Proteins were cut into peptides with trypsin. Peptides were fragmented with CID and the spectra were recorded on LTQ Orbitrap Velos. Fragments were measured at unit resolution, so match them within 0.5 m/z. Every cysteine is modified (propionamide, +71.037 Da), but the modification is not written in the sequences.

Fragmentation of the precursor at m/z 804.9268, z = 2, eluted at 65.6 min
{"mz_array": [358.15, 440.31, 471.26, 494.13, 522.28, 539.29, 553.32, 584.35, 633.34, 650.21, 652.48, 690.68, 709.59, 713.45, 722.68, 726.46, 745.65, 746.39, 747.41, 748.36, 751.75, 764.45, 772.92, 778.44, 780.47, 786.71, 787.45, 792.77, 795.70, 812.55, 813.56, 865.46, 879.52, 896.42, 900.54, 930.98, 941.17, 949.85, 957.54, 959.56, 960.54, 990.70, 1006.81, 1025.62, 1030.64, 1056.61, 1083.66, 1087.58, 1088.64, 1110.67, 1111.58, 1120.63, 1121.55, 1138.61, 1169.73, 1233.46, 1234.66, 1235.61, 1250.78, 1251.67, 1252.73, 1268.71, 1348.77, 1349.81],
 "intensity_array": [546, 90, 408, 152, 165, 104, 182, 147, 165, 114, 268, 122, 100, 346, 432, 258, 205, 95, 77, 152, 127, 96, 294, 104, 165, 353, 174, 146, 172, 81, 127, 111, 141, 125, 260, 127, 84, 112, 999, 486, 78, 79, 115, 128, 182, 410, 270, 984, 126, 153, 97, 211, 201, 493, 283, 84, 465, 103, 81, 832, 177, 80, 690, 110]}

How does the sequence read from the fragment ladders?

A precursor at m/z 804.9268 with charge 2+ means a neutral mass of 1607.839 Da.

The y-ion series, read from the C-terminus, with a start of 19.018 (water plus a proton):
y? 471.26: +452.24 = an unread stretch
y? 584.35: +113.09 = L/I
y? 713.45: +129.10 = E
y? 812.55: +99.10 = V
y? 959.56: +147.01 = F
y? 1030.64: +71.08 = A
y? 1087.58: +56.94 = G
y? 1234.66: +147.08 = F
y? 1348.77: +114.11 = N
MH+ - last y ion: 260.08 = a mass that would fit E + M, or F + L/I, or L/I + M(+15.99), or P + Y

b series read N-terminus first; origin at a proton (1.007):
b? 522.28: +521.27 = an unread stretch
b? 650.21: +127.93 = a mass that would fit K/Q, or A + G
b? 896.42: +246.21 = a mass that would fit D + M, or F + V, or M(+15.99) + V
b? 1025.62: +129.20 = E
b? 1138.61: +112.99 = L/I
b? 1251.67: +113.06 = L/I
What is left from the last b ion to MH+ less water: 339.17 = an unread stretch

So far the sequence reads <gap 260.08>NFGAFVELL<gap 339.17>, with masses in place of the unread parts. Each L may be isoleucine.

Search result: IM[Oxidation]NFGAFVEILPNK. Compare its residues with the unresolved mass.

IM[Oxidation] accounts for the 260.08 gap (calc. 260.119).
PNK accounts for the 339.17 gap (calc. 339.191).
The whole peptide comes to 1607.838 Da, against 1607.839 measured.

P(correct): 99%
Fragment assignments: 358.15 is y3 or b3-NH3, 471.26 is y4, 522.28 is b4, 584.35 is y5, 633.34 is b6-NH3, 650.21 is b6, 713.45 is y6, 748.36 is y13^2, 812.55 is y7, 879.52 is b8-NH3, 896.42 is b8, 959.56 is y8, 960.54 is y8 isotope, 1025.62 is b9, 1030.64 is y9, 1087.58 is y10, 1088.64 is y10 isotope, 1120.63 is b10-H2O, 1138.61 is b10, 1234.66 is y11, 1235.61 is y11 isotope, 1251.67 is b11, 1252.73 is b11 isotope, 1348.77 is y12, 1349.81 is y12 isotope